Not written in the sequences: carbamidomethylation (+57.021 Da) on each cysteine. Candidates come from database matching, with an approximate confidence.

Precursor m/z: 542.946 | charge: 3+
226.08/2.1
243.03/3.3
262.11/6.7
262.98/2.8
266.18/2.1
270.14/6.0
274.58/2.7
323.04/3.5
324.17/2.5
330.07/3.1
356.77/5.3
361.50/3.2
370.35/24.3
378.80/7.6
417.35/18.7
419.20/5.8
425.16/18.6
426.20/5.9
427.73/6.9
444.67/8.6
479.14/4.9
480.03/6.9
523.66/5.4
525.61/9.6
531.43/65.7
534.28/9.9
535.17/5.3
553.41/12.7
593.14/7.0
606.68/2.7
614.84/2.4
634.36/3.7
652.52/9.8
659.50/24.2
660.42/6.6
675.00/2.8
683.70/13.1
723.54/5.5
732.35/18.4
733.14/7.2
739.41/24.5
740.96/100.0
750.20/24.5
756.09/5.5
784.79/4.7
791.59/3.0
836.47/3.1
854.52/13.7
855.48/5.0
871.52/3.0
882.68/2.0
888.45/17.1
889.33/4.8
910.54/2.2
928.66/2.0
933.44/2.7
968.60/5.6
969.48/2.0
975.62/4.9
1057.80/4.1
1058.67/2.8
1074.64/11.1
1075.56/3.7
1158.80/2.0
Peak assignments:
262.11,y2+ +DK
425.16,y3+ +Y
553.41,y4+ +K
652.52,y5+ +V
739.41,y6+ +S
370.35,y6++
854.52,y7+ +D
427.73,y7++
968.60,y8+ +N
270.14,b2+ +RL
417.35,b3+ +F
531.43,b4+ +N
659.50,b5+ +Q
888.45,b7+ +ND
444.67,b7++
975.62,b8+ +S
1074.64,b9+ +V
683.70,b11++ +KY
740.96,b12++ +D
634.36,y5-H2O+
732.35,b12-H2O++ or b12-NH3++
426.20,y3+ isotope
660.42,b5+ isotope
855.48,y7+ isotope
889.33,b7+ isotope
969.48,y8+ isotope
1075.56,b9+ isotope
Top candidate: RLFNQNDSVKYDK
Estimated probability: 0.99
Matched intensity: 72%; Backbone bonds with an ion: 11 of 12; Protein match: 5-methyltetrahydropteroyltriglutamate--homocysteine methyltransferase (metE, A6QE38); Taxon: Staphylococcus aureus; Residues whose order the peaks leave open: R1-L2

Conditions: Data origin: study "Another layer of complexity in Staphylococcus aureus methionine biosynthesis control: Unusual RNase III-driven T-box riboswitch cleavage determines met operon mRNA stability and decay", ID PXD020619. Organism of origin: Staphylococcus aureus subsp. aureus str. Newman. Conditions of this sample: strain: Newman; material: cells; medium: chemically defined medium without methionine; treatment: methionine addition after methionine deprivation; dose: 10 mM methionine. The digest was prepared with trypsin. Low-resolution MS/MS; allow 0.5 m/z on fragment masses.